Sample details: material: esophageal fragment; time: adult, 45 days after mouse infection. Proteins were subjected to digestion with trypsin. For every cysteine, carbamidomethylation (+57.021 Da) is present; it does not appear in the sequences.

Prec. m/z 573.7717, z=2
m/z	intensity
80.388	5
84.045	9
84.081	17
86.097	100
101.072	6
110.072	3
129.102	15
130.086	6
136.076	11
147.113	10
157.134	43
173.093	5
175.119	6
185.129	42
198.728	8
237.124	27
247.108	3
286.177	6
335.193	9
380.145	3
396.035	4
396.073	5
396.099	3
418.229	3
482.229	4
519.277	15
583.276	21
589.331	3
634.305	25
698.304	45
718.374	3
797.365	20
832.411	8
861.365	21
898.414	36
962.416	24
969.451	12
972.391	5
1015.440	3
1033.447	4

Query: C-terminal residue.
Lysine [K].

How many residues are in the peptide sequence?
Length: 10 residues.

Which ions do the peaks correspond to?
84.081 [immonium K-NH3], 86.097 [immonium L/I], 129.102 [y1-H2O], 130.086 [y1-NH3], 136.076 [immonium Y], 147.113 [y1], 157.134 [a2], 173.093 [int(AT)], 185.129 [b2], 286.177 [b3], 335.193 [y3], 380.145 [int(TYD)], 418.229 [y4-CH4SO], 482.229 [y4], 519.277 [y5-CH4SO], 583.276 [y5], 634.305 [y6-CH4SO], 698.304 [y6], 797.365 [y7-CH4SO], 861.365 [y7], 898.414 [y8-CH4SO], 962.416 [y8], 969.451 [y9-CH4SO], 1015.440 [y9-H2O], 1033.447 [y9]

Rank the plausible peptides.
LATYDTM[Oxidation]TSK [0.99]

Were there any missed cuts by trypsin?
No missed cleavages.

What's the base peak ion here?
m/z 86.097 = immonium L/I; the immonium ion of leucine or isoleucine.